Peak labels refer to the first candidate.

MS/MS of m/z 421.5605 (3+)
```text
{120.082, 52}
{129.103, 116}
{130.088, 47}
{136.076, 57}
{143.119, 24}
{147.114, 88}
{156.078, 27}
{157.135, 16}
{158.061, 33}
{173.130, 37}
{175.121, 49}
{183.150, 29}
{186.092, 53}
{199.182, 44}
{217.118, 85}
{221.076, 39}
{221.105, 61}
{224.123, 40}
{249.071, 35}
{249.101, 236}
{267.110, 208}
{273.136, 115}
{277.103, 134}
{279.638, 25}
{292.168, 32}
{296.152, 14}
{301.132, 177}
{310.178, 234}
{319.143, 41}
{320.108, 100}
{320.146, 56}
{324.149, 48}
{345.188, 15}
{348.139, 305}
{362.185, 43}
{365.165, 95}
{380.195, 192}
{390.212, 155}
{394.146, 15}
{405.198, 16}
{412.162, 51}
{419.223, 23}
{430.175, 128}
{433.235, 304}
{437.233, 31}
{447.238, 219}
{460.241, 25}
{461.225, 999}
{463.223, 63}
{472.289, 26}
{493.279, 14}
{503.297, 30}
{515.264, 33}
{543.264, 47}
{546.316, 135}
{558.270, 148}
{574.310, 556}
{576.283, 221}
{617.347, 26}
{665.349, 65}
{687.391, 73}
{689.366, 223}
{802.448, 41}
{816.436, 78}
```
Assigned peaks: no ion series assigned
Potential peptides: no confident match
Measured neutral mass: 1261.660 Da

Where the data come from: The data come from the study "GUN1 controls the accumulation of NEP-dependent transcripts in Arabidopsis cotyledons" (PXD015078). Material from Arabidopsis thaliana was analysed. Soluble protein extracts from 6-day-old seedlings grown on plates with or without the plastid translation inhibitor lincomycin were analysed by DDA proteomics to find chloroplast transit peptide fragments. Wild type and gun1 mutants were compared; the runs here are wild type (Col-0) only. Digested with trypsin. Spectra from Q Exactive.